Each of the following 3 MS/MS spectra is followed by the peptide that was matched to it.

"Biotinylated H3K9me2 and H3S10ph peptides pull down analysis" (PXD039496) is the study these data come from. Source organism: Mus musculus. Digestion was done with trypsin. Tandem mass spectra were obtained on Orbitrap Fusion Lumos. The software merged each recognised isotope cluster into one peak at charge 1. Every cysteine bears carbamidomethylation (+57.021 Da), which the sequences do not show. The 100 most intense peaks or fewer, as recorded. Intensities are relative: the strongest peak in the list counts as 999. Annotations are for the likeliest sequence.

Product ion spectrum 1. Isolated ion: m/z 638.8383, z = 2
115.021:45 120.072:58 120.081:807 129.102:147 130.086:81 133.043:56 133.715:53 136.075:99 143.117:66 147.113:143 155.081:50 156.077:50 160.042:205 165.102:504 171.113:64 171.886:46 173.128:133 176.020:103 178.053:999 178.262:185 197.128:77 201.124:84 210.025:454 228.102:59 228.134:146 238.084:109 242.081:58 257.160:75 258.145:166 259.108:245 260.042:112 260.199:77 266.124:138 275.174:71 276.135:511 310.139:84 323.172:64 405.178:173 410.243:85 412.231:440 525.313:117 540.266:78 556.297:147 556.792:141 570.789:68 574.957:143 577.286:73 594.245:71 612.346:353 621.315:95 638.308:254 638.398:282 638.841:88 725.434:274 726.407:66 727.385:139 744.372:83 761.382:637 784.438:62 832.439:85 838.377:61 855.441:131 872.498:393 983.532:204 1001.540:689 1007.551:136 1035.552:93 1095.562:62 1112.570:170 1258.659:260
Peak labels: 147.113 is y1, 275.174 is y2, 412.231 is y3, 525.313 is y4, 612.346 is y5, 725.434 is y6, 872.498 is y7, 1001.540 is y8, 276.135 is b2, 405.178 is b3, 129.102 is y1-H2O, 130.086 is y1-NH3, 257.160 is y2-H2O, 258.145 is y2-NH3, 983.532 is y8-H2O, 556.297 is y9-H2O 2+, 556.792 is y9-NH3 2+, 259.108 is b2-NH3, 638.841 is precursor 2+, 173.128 is internal-LS-CO, 201.124 is internal-LS, 266.124 is internal-HQ, 120.081 is imm(F)
Proposed peptide: FQEFLSIHQK
ID confidence: high, 99%

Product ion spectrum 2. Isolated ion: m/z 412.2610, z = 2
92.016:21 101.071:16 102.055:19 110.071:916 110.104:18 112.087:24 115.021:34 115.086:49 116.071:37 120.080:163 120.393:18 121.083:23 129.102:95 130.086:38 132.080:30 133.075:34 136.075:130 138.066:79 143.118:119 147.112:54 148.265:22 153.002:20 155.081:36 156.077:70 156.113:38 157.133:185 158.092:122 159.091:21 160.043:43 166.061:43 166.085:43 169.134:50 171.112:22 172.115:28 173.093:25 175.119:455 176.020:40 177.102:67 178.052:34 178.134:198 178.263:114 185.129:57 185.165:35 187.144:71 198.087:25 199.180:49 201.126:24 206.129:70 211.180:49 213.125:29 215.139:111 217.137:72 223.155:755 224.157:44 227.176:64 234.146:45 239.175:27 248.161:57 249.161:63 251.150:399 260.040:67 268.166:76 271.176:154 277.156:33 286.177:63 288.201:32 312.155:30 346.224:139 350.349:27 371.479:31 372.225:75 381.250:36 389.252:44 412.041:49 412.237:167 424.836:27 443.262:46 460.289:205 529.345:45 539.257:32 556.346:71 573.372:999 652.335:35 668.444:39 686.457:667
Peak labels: 175.119 is y1, 288.201 is y2, 389.252 is y3, 460.289 is y4, 573.372 is y5, 686.457 is y6, 251.150 is b2, 158.092 is y1-NH3, 271.176 is y2-NH3, 372.225 is y3-NH3, 443.262 is y4-NH3, 556.346 is y5-NH3, 668.444 is y6-H2O, 346.224 is b3-H2O, 223.155 is a2, 155.081 is internal-AT-H2O, 157.133 is internal-LA-CO, 173.093 is internal-AT, 185.129 is internal-LA, 187.144 is internal-TL-CO, 199.180 is internal-LL-CO, 215.139 is internal-TL, 227.176 is internal-LL, 268.166 is internal-LAT-H2O, 286.177 is internal-LAT, 110.071 is imm(H), 112.087 is imm(R-NH3), 224.157 is a2 isotope
Proposed peptide: HLLATLR
ID confidence: high, 99%

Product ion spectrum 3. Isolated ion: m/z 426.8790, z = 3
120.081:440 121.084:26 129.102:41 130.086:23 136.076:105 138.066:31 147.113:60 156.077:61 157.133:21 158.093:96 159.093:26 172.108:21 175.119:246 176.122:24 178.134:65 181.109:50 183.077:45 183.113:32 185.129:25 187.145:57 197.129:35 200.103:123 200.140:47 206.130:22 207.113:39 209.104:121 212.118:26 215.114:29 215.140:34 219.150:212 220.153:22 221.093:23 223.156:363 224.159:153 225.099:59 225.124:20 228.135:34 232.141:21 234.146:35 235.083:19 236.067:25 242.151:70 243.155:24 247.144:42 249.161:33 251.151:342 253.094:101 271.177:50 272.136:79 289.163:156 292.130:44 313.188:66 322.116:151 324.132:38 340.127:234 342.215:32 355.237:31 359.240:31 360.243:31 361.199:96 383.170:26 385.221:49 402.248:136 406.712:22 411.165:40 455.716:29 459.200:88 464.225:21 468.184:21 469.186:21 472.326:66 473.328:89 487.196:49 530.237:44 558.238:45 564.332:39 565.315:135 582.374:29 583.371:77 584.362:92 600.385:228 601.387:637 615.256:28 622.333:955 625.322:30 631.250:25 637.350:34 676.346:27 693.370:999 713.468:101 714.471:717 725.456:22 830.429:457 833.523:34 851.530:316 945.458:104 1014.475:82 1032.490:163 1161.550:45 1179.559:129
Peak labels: 175.119 is y1, 232.141 is y2, 289.163 is y3, 402.248 is y4, 565.315 is y5, 622.333 is y6, 693.370 is y7, 830.429 is y8, 945.458 is y9, 1032.490 is y10, 1179.559 is y11, 247.144 is b2, 158.093 is y1-NH3, 215.114 is y2-NH3, 272.136 is y3-NH3, 385.221 is y4-NH3, 676.346 is y7-NH3, 464.225 is y9-H2O 2+, 1014.475 is y10-H2O, 1161.550 is y11-H2O, 219.150 is a2, 181.109 is internal-HA-CO, 209.104 is internal-HA, 221.093 is internal-GY, 225.099 is internal-DH-CO, 228.135 is internal-LGG, 253.094 is internal-DH, 292.130 is internal-AGY, 322.116 is internal-SDH-H2O, 324.132 is internal-DHA, 340.127 is internal-SDH, 411.165 is internal-SDHA, 487.196 is internal-FSDH, 120.081 is imm(F), 136.076 is imm(Y), 121.084 is imm(F) isotope, 176.122 is y1 isotope, 220.153 is a2 isotope
Proposed peptide: VFSDHAGYLGGR
ID confidence: high, 99%